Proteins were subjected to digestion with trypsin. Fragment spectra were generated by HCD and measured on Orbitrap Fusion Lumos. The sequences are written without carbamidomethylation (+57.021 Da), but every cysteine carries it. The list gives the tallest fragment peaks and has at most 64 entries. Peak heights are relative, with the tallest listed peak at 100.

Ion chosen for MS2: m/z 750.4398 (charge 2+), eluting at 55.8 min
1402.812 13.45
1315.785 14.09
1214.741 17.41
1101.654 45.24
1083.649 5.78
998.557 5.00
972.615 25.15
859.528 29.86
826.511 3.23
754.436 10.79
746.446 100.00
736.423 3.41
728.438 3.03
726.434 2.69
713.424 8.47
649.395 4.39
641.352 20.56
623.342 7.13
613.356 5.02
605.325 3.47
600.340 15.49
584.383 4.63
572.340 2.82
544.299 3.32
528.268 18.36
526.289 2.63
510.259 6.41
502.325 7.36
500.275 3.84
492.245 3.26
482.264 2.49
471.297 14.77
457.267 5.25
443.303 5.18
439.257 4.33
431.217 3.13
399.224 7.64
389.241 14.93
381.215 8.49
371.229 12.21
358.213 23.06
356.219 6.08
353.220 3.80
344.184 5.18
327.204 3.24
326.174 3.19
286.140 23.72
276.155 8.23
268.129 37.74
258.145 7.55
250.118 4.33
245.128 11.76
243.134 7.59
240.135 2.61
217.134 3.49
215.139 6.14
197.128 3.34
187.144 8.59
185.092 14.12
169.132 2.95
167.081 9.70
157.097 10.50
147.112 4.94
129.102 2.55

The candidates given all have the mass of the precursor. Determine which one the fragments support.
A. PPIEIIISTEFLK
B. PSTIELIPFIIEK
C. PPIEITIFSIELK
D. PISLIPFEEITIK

Candidate B, PSTIELIPFIIEK.

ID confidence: secure, 99%
Peak assignments:
y1-H2O 129.10
y1 147.11
a2 157.10
b2-H2O 167.08
b2 185.09
internal TI-CO 187.14
internal TI-H2O 197.13
internal TI 215.14
internal PF-CO 217.13
internal IE 243.13
internal PF 245.13
a3 258.15
b3-H2O 268.13
y2 276.16
b3 286.14
internal TIE-H2O 326.17
internal TIE 344.18
internal IEL 356.22
internal IPF 358.21
y3-H2O 371.23
b4-H2O 381.22
y3 389.24
b4 399.22
internal STIE 431.22
internal TIEL 457.27
internal LIPF 471.30
a5 500.28
y4 502.33
b5-H2O 510.26
b5 528.27
internal PFIIE 600.34
a6 613.36
b6-H2O 623.34
b6 641.35
y5 649.40
y6-H2O 728.44
b7-H2O 736.42
y6 746.45
b7 754.44
y7 859.53
y8 972.62
b9 998.56
y9-H2O 1083.65
y9 1101.65
y10 1214.74
y11 1315.79
y12 1402.81